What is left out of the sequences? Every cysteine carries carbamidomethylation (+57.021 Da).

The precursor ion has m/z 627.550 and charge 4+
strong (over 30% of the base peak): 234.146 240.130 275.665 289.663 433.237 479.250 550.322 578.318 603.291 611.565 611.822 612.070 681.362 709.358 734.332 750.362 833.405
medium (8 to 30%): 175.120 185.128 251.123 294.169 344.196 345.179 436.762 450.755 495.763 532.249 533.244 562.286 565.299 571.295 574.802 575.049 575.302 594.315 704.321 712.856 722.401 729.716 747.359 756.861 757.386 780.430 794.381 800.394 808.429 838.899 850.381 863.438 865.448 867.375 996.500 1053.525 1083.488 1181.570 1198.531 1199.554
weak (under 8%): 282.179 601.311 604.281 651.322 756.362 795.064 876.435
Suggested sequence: RHQGVMVGMGQKDSYVGDEAQSK
Chance of being right: 0.99
Mods: none
Calculated monoisotopic mass: 2506.1693 Da
Measured neutral mass: 2506.171 Da
Order not fixed by the main ion series: R1-H2, Q3-G4, G17-D18, A20-Q21, S22-K23
Interpreted peaks: 234.146 -> y2 | 433.237 -> y4 | 562.286 -> y5 | 734.332 -> y7 | 833.405 -> y8 | 1083.488 -> y10 | 1198.531 -> y11 | 850.381 -> y16++ | 294.169 -> b2 | 479.250 -> b4 | 240.130 -> b4++ | 578.318 -> b5 | 289.663 -> b5++ | 709.358 -> b6 | 808.429 -> b7 | 865.448 -> b8 | 996.500 -> b9 | 1053.525 -> b10 | 1181.570 -> b11 | 712.856 -> b13++ | 756.362 -> b14++ | 344.196 -> y3-H2O | 345.179 -> y3-NH3 | 533.244 -> y10-H2O++ | 747.359 -> b14-H2O++ | 550.322 -> a5 | 681.362 -> a6 | 780.430 -> a7 | 756.861 -> b14++ isotope

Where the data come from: The sample originates from Homo sapiens. Sample conditions: material: cultured colon cancer cells; method: Q Exactive LC-MS/MS. Which fragmentation method? HCD.